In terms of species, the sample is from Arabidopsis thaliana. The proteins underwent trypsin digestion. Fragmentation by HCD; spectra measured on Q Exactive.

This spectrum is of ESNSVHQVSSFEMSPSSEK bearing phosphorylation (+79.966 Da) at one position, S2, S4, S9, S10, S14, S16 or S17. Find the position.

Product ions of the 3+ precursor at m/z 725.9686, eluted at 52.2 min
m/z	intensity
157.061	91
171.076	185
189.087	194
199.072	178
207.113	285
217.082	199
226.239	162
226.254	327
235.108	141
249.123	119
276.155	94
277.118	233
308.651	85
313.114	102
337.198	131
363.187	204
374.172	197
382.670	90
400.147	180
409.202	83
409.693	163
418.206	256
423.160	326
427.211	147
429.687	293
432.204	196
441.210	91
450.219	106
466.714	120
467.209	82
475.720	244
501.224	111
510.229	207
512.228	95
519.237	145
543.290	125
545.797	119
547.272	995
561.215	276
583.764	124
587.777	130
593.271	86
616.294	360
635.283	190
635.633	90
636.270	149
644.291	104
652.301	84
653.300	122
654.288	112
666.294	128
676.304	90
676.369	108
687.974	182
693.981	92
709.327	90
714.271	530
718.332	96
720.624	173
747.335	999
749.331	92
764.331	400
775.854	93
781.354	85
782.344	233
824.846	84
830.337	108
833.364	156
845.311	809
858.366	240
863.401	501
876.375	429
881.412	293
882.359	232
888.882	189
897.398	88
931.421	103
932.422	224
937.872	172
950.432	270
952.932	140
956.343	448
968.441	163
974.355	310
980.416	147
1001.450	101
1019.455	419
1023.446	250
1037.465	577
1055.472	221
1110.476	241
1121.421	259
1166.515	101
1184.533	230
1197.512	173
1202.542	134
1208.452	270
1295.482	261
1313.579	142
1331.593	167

The site of modification is S14; the peptide is ESNSVHQVSSFEMS(ph)PSSEK. The observation of y4 at 450.219 and y5 at 547.272 is consistent with S14 and inconsistent with S16. The signal assigned to y3 at 363.187, y4 at 450.219 and y5 at 547.272 is compatible with S14 and not with S17. Judged by y7^2 at 423.160, y6 at 714.271 and y7 at 845.311, the fit is to S14 and not to S10.

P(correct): 99%
Fragment ions:
189.087	a2
199.072	b2-H2O
207.113	internal SF-CO
217.082	b2
235.108	internal SF
249.123	internal FE-CO
276.155	y2
277.118	internal FE
308.651	y6-H3PO4^2
313.114	b3-H2O
363.187	y3
374.172	y7-H3PO4^2
382.670	b7-H2O^2
400.147	b4-H2O
423.160	y7^2
441.210	b8^2
450.219	y4
475.720	b9-H2O^2
512.228	y9-H3PO4^2
519.237	b10-H2O^2
547.272	y5
561.215	y9^2
616.294	y6-H3PO4
636.270	b6-H2O
654.288	b6
666.294	b12^2
714.271	y6
747.335	y7-H3PO4
764.331	b7-H2O
781.354	y14-H3PO4^2
782.344	b7
830.337	y14^2
845.311	y7
858.366	b16-H3PO4^2
863.401	b8-H2O
876.375	y8-H3PO4
881.412	b8
931.421	y17-H3PO4^2
950.432	b9-H2O
956.343	y8-H2O
968.441	b9
974.355	y8
980.416	y17^2
1023.446	y9-H3PO4
1037.465	b10-H2O
1055.472	b10
1110.476	y10-H3PO4
1121.421	y9
1184.533	b11-H2O
1197.512	y11-H3PO4
1202.542	b11
1208.452	y10
1295.482	y11
1313.579	b12-H2O
1331.593	b12